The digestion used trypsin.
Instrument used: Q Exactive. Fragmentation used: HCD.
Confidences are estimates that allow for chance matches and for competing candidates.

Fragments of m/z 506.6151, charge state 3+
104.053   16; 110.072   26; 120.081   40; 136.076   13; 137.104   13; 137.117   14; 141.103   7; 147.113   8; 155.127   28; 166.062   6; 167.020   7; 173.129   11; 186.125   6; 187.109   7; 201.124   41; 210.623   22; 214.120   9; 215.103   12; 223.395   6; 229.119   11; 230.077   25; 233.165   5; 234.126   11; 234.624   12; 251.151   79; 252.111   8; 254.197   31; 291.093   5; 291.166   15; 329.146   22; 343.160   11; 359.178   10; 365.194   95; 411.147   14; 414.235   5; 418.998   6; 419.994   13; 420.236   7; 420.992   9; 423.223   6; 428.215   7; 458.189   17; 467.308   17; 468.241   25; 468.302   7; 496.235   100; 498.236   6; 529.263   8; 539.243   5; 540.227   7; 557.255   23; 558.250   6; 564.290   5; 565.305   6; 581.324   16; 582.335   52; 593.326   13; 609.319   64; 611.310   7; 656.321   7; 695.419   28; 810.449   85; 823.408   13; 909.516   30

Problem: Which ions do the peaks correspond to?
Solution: 155.127 (y1 +K[+8.0142]), 254.197 (y2 +V), 467.308 (y4 +NV), 582.335 (y5 +D), 695.419 (y6 +L), 810.449 (y7 +D), 909.516 (y8 +V), 251.151 (b2 +LH), 365.194 (b3 +N), 496.235 (b4 +M), 609.319 (b5 +I), 823.408 (b7 +VD), 137.117 (y1-H2O), 565.305 (y5-NH3), 468.241 (a4), 581.324 (a5), 186.125 (int NV-CO), 187.109 (int VD-CO), 201.124 (int DL-CO), 214.120 (int NV), 215.103 (int VD), 229.119 (int DL), 230.077 (int DN), 252.111 (int HN), 329.146 (int DNV), 343.160 (int LDN), 359.178 (int NMI), 428.215 (int DNVV), 458.189 (int DLDN), 104.053 (imm. M), 110.072 (imm. H)

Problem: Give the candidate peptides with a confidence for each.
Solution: LHNMIVDLDNVVK[+8.0142] (firm)

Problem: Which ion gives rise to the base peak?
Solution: For m/z 496.235, the assignment is b4: the first 4 residues (LHNM), charge 1+.

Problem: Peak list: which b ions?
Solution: b2, b3, b4, b5 and b7.